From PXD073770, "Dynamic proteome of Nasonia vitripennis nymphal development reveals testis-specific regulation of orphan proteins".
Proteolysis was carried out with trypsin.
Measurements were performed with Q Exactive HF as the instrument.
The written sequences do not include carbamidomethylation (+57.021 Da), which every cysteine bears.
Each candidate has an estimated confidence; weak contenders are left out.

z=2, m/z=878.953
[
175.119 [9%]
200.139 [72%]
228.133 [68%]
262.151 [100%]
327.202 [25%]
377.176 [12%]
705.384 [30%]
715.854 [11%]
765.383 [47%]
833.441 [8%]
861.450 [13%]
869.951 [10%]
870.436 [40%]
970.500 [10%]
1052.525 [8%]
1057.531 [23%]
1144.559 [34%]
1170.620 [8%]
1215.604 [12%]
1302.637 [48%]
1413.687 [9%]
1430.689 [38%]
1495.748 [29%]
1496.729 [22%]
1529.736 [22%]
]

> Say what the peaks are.
175.119: y(1) +R
262.151: y(2) +S
377.176: y(3) +D
705.384: y(6) +SIK
833.441: y(7) +Q
970.500: y(8) +H
1057.531: y(9) +S
1144.559: y(10) +S
1215.604: y(11) +A
1302.637: y(12) +S
1430.689: y(13) +Q
715.854: y(13)++
765.383: y(14)++ +V
228.133: b(2) +NI
327.202: b(3) +V
1052.525: b(10)
1495.748: b(14)
1413.687: y(13)-NH3
200.139: a(2)
869.951: precursor-H2O++
870.436: precursor-NH3++

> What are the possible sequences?
  NIVQSASSHQSIKDSR (99%)

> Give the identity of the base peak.
mz=262.151; ion=y(2); description=the last 2 residues (SR), charge 1+

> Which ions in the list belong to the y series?
y1, y2, y3, y6, y7, y8, y9, y10, y11, y12, y13 and y14.

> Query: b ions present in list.
b2, b3, b10 and b14.

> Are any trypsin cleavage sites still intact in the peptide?
Yes: after K13 (1 in all).